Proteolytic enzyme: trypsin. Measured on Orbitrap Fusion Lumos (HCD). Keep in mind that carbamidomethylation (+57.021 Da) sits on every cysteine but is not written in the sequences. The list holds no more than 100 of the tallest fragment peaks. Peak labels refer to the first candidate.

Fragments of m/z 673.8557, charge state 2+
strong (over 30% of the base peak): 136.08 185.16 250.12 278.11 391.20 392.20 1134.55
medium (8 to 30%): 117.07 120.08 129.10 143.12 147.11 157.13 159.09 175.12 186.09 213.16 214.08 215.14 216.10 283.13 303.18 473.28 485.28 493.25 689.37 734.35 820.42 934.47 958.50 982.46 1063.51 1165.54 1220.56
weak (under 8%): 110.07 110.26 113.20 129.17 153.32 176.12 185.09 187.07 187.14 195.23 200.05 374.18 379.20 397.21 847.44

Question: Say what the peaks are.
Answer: 147.11 = y1; 734.35 = y6; 847.44 = y7; 934.47 = y8; 1063.51 = y9; 1134.55 = y10; 213.16 = b2; 129.10 = y1-H2O; 185.16 = a2

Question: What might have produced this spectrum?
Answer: VIAESLSEEEIK (0.99)

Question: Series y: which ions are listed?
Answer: y1, y6, y7, y8, y9 and y10.

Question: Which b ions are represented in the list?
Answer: b2.